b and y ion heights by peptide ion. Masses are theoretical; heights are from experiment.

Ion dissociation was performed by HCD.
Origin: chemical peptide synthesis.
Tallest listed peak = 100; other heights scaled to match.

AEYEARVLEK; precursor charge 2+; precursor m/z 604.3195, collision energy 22
147.113 41 <y1>
201.087 20 <b2>
276.155 24 <y2>
389.239 10 <y3>
504.280 100 <y8 2+>
531.267 8 <b9 2+>
568.801 18 <y9 2+>
715.446 18 <y6>
720.331 10 <b6>
819.400 14 <b7>
844.489 16 <y7>
932.484 41 <b8>
1007.552 35 <y8>
1061.526 49 <b9>

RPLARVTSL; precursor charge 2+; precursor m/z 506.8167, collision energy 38
132.102 14 <y1>
219.134 23 <y2>
297.695 19 <b5 2+>
367.245 6 <b3>
380.240 6 <y7 2+>
397.753 7 <b7 2+>
419.250 6 <y4>
428.766 12 <y8 2+>
438.282 12 <b4>
441.269 17 <b8 2+>
594.383 2 <b5>
646.388 17 <y6>
759.472 24 <y7>
794.500 2 <b7>
856.525 100 <y8>

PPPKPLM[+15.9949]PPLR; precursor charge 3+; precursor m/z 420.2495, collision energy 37
175.119 23 <y1>
195.113 9 <b2>
241.658 7 <y4 2+>
259.160 1 <b5 2+>
288.203 3 <y2>
315.176 1 <y5 2+>
385.256 23 <y3>
389.220 1 <b7 2+>
420.244 15 <y7 2+>
437.746 1 <b8 2+>
482.309 100 <y4>
484.292 7 <y8 2+>
486.273 1 <b9 2+>
532.818 2 <y9 2+>
581.344 6 <y10 2+>
629.344 11 <y5>
742.428 6 <y6>
839.481 43 <y7>
967.576 3 <y8>
1064.629 3 <y9>

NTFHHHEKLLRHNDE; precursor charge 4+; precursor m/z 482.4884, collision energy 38
148.060 77 <y1>
216.098 27 <b2>
263.087 33 <y2>
377.130 7 <y3>
430.890 23 <y10 3+>
476.576 28 <y11 3+>
500.225 16 <b4>
512.780 27 <y8 2+>
514.189 23 <y4>
522.262 53 <y12 3+>
571.285 15 <y13 3+>
577.302 23 <y9 2+>
645.831 89 <y10 2+>
670.290 35 <y5>
714.361 75 <y11 2+>
782.890 15 <y12 2+>
783.374 100 <y6>
896.458 52 <y7>
1024.553 33 <y8>
1153.596 28 <y9>
1290.655 15 <y10>

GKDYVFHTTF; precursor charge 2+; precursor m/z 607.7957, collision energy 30
166.086 19 <y1>
186.124 100 <b2>
267.134 38 <y2>
301.151 55 <b3>
368.182 11 <y3>
424.208 26 <b7 2+>
464.214 19 <b4>
474.732 25 <b8 2+>
505.241 44 <y4>
525.256 18 <b9 2+>
563.282 14 <b5>
579.285 13 <y9 2+>
652.309 31 <y5>
710.351 14 <b6>
751.377 19 <y6>
847.410 24 <b7>
914.441 21 <y7>
1029.468 50 <y8>

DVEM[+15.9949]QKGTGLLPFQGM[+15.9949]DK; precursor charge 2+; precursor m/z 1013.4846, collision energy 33
147.113 6 <y1>
215.103 16 <b2>
262.140 7 <y2>
344.145 25 <b3>
409.175 8 <y3>
466.197 31 <y4>
491.181 17 <b4>
594.255 13 <y5>
619.239 7 <b5>
704.369 3 <y13 2+>
741.324 9 <y6>
747.334 5 <b6>
768.398 3 <y14 2+>
804.356 6 <b7>
838.376 100 <y7>
841.916 6 <y15 2+>
905.403 3 <b8>
906.437 5 <y16 2+>
951.460 20 <y8>
1075.509 5 <b10>
1121.566 14 <y10>
1188.593 14 <b11>
1222.614 7 <y11>
1279.635 29 <y12>
1407.730 10 <y13>
1535.789 3 <y14>

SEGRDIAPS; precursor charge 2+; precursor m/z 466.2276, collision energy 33
203.103 100 <y2>
217.082 3 <b2>
274.140 3 <y3>
430.204 2 <b4>
545.231 21 <b5>
658.315 23 <b6>
715.373 10 <y7>
729.353 87 <b7>